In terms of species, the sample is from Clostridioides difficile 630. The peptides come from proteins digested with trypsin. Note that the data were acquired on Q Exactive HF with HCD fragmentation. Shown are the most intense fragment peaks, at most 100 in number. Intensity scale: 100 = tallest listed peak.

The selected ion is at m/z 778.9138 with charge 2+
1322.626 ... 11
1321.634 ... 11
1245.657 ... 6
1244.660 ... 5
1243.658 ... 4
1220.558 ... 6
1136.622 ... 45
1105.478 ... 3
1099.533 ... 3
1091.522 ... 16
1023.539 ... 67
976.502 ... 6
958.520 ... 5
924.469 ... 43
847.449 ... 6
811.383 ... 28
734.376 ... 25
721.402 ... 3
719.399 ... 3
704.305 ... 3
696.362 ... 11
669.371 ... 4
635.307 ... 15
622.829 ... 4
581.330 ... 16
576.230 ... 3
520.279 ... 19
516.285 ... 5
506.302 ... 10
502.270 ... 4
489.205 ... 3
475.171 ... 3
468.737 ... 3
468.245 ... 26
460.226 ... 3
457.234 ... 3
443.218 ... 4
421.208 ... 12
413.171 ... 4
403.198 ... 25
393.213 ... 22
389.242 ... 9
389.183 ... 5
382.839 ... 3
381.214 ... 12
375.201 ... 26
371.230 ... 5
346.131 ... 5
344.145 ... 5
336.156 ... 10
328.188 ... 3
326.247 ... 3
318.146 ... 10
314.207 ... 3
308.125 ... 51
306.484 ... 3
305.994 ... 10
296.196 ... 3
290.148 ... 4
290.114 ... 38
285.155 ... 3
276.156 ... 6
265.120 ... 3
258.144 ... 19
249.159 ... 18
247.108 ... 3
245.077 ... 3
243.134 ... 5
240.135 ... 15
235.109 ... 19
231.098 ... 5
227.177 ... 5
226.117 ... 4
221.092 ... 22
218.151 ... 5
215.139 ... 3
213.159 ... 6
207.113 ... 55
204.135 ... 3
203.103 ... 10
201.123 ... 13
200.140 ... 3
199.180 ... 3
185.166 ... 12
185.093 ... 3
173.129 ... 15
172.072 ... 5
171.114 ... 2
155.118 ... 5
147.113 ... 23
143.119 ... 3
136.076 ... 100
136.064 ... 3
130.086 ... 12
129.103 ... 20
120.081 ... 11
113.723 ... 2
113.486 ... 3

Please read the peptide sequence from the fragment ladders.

Charge 2+ and m/z 778.9138 put the neutral mass of the precursor at 1555.813 Da.

y-ion series, C-terminus onward, starting at 19.018 (water plus a proton):
y1 147.113: +128.095 = K
y2 218.151: +71.038 = A
y3 381.214: +163.063 = Y
y4 468.245: +87.031 = S
y5 581.330: +113.085 = L/I
y6 696.362: +115.032 = D
y7 811.383: +115.021 = D
y8 924.469: +113.086 = L/I
y9 1023.539: +99.070 = V
y10 1136.622: +113.083 = L/I
From the last y ion up to MH+: 420.20 = a stretch that the mass alone does not identify

For the b series, read from the N-terminus and start from a proton (1.007):
b2 221.092: +220.085 = a gap (could be G + Y, in either order)
b3 308.125: +87.033 = S
b4 421.208: +113.083 = L/I
b? 976.502: +555.294 = a stretch that the mass alone does not identify

Combined: (220.085 Da)SLLVLDDLSYAK. These steps give only the mass of each gap. Mass does not tell L from I, so L stands for either.

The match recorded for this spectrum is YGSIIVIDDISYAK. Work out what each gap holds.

- YG: calculated 220.085, observed 220.085
The peptide's calculated mass is 1555.813 Da.

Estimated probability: 0.99
Peak annotations: 147.113 (y_1); 218.151 (y_2); 381.214 (y_3); 468.245 (y_4); 581.330 (y_5); 696.362 (y_6); 811.383 (y_7); 924.469 (y_8); 1023.539 (y_9); 1136.622 (y_10); 221.092 (b_2); 308.125 (b_3); 421.208 (b_4); 976.502 (b_9); 129.103 (y_1-H2O); 130.086 (y_1-NH3); 200.140 (y_2-H2O); 201.123 (y_2-NH3); 290.114 (b_3-H2O); 403.198 (b_4-H2O); 516.285 (b_5-H2O); 393.213 (a_4); 185.166 (internal IV-CO); 199.180 (internal II-CO); 207.113 (internal YA-CO); 213.159 (internal IV); 227.177 (internal II); 235.109 (internal YA); 240.135 (internal GSI-H2O); 258.144 (internal GSI); 296.196 (internal SII-H2O); 314.207 (internal SII); 326.247 (internal IIV); 328.188 (internal VID); 344.145 (internal IDD); 371.230 (internal GSII); 136.076 (imm. Y)